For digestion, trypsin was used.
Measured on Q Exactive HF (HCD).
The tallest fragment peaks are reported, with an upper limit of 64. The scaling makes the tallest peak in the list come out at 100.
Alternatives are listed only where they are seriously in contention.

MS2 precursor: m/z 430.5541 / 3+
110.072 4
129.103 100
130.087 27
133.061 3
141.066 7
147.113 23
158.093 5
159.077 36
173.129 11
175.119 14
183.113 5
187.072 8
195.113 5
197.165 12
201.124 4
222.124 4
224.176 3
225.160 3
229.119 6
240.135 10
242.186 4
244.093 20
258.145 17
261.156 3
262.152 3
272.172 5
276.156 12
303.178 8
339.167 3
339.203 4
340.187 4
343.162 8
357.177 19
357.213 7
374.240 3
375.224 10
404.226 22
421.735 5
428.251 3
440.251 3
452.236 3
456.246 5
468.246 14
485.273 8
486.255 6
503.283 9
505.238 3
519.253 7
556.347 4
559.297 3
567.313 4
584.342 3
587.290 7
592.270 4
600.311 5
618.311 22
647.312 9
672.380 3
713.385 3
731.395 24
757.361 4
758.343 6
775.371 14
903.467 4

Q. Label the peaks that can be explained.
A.
175.12 y1 +R
303.18 y3 +GA
404.23 y4 +T
519.25 y5 +D
647.31 y6 +Q
775.37 y7 +Q
903.47 y8 +K
452.24 y8^2
187.07 b2 +DA
258.15 b5^2 +SLK
158.09 y1-NH3
757.36 y7-H2O
758.34 y7-NH3
159.08 a2

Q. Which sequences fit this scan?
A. DASLKQQDTGAR 0.99

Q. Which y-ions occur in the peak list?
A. y1, y3, y4, y5, y6, y7 and y8.

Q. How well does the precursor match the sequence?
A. With a calculated m/z of 430.5530, the error comes to +2.6 ppm.

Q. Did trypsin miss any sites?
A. Number missed: 1, directly after K5.

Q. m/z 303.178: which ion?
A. Ion y3 is the peak at m/z 303.178: the last 3 residues (GAR), charge 1+.